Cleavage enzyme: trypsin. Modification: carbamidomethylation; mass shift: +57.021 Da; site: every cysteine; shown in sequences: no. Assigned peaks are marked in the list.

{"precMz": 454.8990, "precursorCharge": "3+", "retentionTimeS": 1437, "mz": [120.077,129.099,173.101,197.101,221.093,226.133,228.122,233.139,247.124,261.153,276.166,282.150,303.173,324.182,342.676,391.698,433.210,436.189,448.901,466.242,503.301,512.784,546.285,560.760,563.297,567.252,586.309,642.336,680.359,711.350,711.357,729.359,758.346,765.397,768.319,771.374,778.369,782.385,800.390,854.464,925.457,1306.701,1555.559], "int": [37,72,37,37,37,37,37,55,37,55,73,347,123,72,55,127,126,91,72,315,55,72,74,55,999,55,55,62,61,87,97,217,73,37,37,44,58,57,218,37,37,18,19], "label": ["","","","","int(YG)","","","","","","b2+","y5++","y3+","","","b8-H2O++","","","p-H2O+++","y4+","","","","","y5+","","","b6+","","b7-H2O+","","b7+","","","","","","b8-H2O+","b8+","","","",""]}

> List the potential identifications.
KFPPDGSAPYGAR (0.99)

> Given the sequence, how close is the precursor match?
A theoretical m/z of 454.8982 puts the error at +1.7 ppm.

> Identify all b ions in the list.
b2, b6, b7 and b8.

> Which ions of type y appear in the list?
y3, y4 and y5.

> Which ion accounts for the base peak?
The identity of the m/z 563.297 peak is y5+: the last 5 residues (PYGAR), charge 1+.